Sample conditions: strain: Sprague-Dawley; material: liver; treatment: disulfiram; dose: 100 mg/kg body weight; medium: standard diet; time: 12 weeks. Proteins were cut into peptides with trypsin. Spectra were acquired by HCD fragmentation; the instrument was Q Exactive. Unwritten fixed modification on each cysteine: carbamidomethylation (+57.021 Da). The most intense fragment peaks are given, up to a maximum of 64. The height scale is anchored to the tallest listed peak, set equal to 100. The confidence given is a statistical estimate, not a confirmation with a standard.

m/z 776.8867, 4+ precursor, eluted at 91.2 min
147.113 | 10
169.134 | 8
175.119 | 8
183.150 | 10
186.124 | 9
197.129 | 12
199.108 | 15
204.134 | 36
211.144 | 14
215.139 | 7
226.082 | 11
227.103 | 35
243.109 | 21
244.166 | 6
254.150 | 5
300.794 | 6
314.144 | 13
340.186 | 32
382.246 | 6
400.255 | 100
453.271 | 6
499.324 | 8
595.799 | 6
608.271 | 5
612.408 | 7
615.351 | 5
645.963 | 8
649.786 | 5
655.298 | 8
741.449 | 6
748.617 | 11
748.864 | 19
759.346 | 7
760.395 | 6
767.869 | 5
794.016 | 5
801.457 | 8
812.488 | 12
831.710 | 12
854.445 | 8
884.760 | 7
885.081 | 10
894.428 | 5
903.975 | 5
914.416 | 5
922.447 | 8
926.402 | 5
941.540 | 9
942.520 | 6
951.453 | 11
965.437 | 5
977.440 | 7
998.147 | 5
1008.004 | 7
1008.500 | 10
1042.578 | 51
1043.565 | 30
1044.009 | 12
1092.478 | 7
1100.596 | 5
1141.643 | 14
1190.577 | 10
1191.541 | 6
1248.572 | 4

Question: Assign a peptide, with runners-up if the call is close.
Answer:
1. IPEINSSDM[Oxidation]SAHVTSPSGHVTEAEIVPVGK [almost certain]

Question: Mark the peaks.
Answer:
147.113,y1
204.134,y2
400.255,y4
499.324,y5
612.408,y6
741.449,y7
812.488,y8
1042.578,y10
1141.643,y11
854.445,y17^2
903.975,y18^2
884.760,y26^3
922.447,y27^3
748.617,y29^4
211.144,b2
340.186,b3
453.271,b4
649.786,b12^2
655.298,b19^3
831.710,b24^3
186.124,y2-H2O
382.246,y4-H2O
183.150,a2
169.134,VP-CO internal
197.129,VP internal
199.108,PE-CO internal
227.103,PE internal
254.150,PVG internal
748.864,y29^4 13C